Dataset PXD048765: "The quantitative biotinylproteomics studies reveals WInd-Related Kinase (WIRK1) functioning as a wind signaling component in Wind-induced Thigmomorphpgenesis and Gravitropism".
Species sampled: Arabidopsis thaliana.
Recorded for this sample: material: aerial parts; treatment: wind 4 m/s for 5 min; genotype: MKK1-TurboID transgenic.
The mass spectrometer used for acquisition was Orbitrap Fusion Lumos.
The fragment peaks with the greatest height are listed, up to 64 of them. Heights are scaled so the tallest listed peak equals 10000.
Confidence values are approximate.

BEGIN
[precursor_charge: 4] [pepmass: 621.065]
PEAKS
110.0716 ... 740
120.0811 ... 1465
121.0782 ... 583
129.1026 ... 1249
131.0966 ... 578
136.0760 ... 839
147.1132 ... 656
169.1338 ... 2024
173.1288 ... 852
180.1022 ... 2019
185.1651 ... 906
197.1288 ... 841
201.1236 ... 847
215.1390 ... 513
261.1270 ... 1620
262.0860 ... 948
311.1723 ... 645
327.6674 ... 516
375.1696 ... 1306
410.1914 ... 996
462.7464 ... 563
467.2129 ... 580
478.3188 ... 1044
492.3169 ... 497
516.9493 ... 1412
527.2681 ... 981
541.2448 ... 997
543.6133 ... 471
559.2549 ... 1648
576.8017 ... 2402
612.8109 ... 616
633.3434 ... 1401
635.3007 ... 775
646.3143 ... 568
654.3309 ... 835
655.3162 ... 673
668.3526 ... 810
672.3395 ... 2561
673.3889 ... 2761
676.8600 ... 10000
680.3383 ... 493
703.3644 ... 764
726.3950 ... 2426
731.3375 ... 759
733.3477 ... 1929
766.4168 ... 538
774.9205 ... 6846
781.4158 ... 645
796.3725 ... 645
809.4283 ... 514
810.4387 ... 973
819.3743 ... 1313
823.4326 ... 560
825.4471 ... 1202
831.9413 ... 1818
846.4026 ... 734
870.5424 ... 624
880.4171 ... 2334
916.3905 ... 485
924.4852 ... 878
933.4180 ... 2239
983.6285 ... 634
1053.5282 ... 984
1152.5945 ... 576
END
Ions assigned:
y11 2+	676.8600
y13 2+	774.9205
y5	673.3889
b6	672.3395
y12 2+	726.3950
y9 2+	576.8017
b8	933.4180
y14 2+	831.9413
b5	559.2549
b2	261.1270
y13 3+	516.9493
y10 2+	633.3434
b7	819.3743
b3	375.1696
y1-H2O	129.1026
b5-H2O	541.2448
y8	1053.5282
y8 2+	527.2681
y6	810.4387
int. M[+15.9949]N	262.0860
y7	924.4852
int. SL-CO	173.1288
int. SL	201.1236
b2-CH4SO	197.1288
b6-H2O	654.3309
y11-NH3 2+	668.3526
immonium H	110.0716
b6-NH3	655.3162
y1	147.1132
b3-CH4SO	311.1723
y9	1152.5945
y7 2+	462.7464
y14-NH3 2+	823.4326
b8-NH3	916.3905
Matches:
#1 LM[+15.9949]NPSLM[+15.9949]NPVSLVENHPLC[+57.0215]RK [very high, 99%]
Matched intensity: 68%
Source protein: Translocase of chloroplast 159, chloroplastic (TOC159, O81283)
Taxon: Arabidopsis thaliana
Order taken from the database: L1-M2, P4-S5, P17-R20